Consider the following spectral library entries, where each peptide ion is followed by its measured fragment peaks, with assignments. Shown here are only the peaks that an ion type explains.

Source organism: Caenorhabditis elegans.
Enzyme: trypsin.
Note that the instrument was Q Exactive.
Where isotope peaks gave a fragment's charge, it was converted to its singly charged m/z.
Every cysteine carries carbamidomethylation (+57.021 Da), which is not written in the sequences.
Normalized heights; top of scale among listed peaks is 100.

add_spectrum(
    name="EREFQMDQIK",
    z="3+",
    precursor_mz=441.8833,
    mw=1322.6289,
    mz=np.array([147.113, 260.197, 268.140, 269.125, 286.151, 370.242, 371.229, 375.133, 387.200, 388.256, 397.183, 415.194, 503.282, 534.271, 544.253, 561.275, 562.264, 634.323, 672.308, 690.321, 745.354]),
    intensity=np.array([47, 32, 34, 13, 22, 17, 26, 49, 18, 15, 76, 47, 98, 16, 53, 31, 62, 100, 14, 40, 55]),
    ion=["y1", "y2", "b2-H2O", "b2-NH3", "b2", "y3-H2O", "y3-NH3", "internal QMD", "a3", "y3", "b3-H2O", "b3", "y4", "a4", "b4-H2O", "internal REFQ", "b4", "y5", "b5-H2O", "b5", "y6-NH3"]
)
Confidence: 99%